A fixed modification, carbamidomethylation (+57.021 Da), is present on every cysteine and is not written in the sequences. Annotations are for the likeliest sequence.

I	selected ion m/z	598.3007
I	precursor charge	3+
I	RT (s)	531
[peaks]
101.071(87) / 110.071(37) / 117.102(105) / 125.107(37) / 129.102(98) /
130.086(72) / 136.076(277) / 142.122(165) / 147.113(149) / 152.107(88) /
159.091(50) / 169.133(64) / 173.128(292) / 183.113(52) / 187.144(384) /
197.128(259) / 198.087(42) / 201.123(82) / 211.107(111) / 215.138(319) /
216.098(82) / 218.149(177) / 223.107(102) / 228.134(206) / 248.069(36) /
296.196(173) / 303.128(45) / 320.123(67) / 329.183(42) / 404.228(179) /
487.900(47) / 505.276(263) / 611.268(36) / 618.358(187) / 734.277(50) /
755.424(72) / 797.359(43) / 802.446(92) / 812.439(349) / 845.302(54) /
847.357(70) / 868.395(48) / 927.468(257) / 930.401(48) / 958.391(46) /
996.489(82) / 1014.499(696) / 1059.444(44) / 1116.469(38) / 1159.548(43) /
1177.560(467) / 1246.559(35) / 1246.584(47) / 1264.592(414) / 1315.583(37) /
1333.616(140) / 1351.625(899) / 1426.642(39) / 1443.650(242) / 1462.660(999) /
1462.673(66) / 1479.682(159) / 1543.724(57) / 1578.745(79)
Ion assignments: y1 +K (147.113), y2 +A (218.149), y3 +W (404.228), y4 +T (505.276), y5 +L (618.358), y6 +H (755.424), y7 +G (812.439), y8 +D (927.468), y9 +S (1014.499), y10 +Y (1177.560), y11 +S (1264.592), y12 +S (1351.625), y13 +Q (1479.682), y14 +V (1578.745), b2 +LT (215.138), y1-H2O (129.102), y1-NH3 (130.086), y2-NH3 (201.123), y9-H2O (996.489), y10-H2O (1159.548), y11-H2O (1246.584), y12-H2O (1333.616), y13-NH3 (1462.660), b2-H2O (197.128), b3-H2O (296.196), a2 (187.144), int. QS-H2O (198.087), int. QS (216.098), int. VQ (228.134), int. QSS (303.128), int. TVQ (329.183), imm Q (101.071), imm H (110.071), imm Y (136.076), imm W (159.091)
Top candidate: LTVQSSYSDGHLTWAK, 99%
Modifications: none
Formula: C80H121N21O26
Precursor error: +0.6 ppm
Backbone bonds with an ion: 14 of 15
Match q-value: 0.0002
Observed mass: 1791.880 Da
Order not fixed by the main ion series: L1-T2

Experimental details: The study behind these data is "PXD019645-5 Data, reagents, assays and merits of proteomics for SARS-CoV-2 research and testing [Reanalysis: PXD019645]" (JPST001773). The protein sample was treated with trypsin for digestion. The measurements were made on Orbitrap Fusion Lumos.